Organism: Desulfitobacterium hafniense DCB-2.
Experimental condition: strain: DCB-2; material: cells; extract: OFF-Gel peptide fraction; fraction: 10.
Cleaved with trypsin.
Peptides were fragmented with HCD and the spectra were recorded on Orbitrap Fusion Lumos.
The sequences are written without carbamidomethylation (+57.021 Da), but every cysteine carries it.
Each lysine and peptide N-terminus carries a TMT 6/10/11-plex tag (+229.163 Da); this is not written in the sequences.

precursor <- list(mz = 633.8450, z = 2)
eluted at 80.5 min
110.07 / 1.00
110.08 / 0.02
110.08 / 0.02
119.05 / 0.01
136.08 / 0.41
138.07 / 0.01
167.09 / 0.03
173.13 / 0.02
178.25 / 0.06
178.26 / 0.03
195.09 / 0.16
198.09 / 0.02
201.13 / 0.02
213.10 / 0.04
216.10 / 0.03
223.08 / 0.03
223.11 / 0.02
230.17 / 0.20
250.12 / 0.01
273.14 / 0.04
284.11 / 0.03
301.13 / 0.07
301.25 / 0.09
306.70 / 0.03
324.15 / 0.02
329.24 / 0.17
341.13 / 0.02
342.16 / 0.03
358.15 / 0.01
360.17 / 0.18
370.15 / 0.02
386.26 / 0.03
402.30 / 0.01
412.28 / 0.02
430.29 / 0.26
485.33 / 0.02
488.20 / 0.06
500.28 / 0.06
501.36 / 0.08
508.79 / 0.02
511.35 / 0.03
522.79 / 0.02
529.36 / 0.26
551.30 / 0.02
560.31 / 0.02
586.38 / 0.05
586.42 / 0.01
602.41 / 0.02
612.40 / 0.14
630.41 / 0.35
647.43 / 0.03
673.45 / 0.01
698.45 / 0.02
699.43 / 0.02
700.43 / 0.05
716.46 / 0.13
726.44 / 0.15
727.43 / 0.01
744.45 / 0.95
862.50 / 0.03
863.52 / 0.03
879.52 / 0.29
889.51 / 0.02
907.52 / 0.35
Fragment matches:
  223.11 y2 +GF
  360.17 y3 +H
  329.24 b1 +V
  430.29 b2 +T
  529.36 b3 +V
  630.41 b4 +T
  744.45 b5 +N
  907.52 b6 +Y
  522.79 b7^2+ +H
  551.30 b8^2+ +G
  342.16 y3-H2O
  412.28 b2-H2O
  511.35 b3-H2O
  612.40 b4-H2O
  726.44 b5-H2O
  727.43 b5-NH3
  889.51 b6-H2O
  301.25 a1
  402.30 a2
  501.36 a3
  602.41 a4
  716.46 a5
  879.52 a6
  167.09 internal HG-CO
  173.13 internal TV-CO
  195.09 internal HG
  198.09 internal TN-H2O
  201.13 internal TV
  216.10 internal TN
  273.14 internal YH-CO
  301.13 internal YH
  358.15 internal YHG
  110.07 immonium H
  136.08 immonium Y
  230.17 intact tag
ID: VTVTNYHGF (confidence 0.99)
Calculated monoisotopic mass: 1265.6607 Da; Bonds covered: 8 of 8; Protein's organism: Desulfitobacterium hafniense; Precursor neutral mass: 1265.675 Da; Peptide ends: one end was not made by the enzyme; Residues the ladder does not order: none